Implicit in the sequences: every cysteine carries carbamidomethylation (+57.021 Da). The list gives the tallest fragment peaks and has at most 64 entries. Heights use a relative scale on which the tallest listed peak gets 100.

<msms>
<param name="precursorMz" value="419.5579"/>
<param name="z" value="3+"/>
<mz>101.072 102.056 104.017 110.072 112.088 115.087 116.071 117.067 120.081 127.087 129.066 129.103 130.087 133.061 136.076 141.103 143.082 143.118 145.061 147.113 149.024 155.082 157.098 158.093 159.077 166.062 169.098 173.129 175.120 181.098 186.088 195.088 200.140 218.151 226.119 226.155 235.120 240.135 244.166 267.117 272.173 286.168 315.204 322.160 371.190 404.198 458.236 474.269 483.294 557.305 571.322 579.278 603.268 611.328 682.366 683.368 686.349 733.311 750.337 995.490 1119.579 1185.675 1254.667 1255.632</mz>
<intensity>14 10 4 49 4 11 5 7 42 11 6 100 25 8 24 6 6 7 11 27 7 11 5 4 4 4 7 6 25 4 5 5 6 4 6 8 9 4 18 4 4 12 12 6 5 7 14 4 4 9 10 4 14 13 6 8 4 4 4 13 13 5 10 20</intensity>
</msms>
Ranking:
  TRAEVEPGAQAK	0.90
Theoretical neutral mass: 1255.6521 Da
Precursor mass error: -0.2 ppm
Matched intensity: 32%
Backbone bonds with an ion: 6 of 11
Measured neutral mass: 1255.652 Da
Residues the ladder does not order: T1-E4, G8-Q10
Peak labels: {"147.11": "y1 +K", "218.15": "y2 +A", "474.27": "y5 +GAQ", "571.32": "y6 +P", "458.24": "b4", "557.31": "b5 +V", "686.35": "b6 +E", "129.10": "y1-H2O", "130.09": "y1-NH3", "200.14": "y2-H2O", "101.07": "imm(Q)", "102.06": "imm(E)", "112.09": "imm(R-NH3)"}

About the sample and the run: Derived from Mus musculus. enzyme=trypsin. Spectrometer: Q Exactive HF. Multiply charged fragments may be listed at their singly charged m/z, since the data were charge-deconvoluted.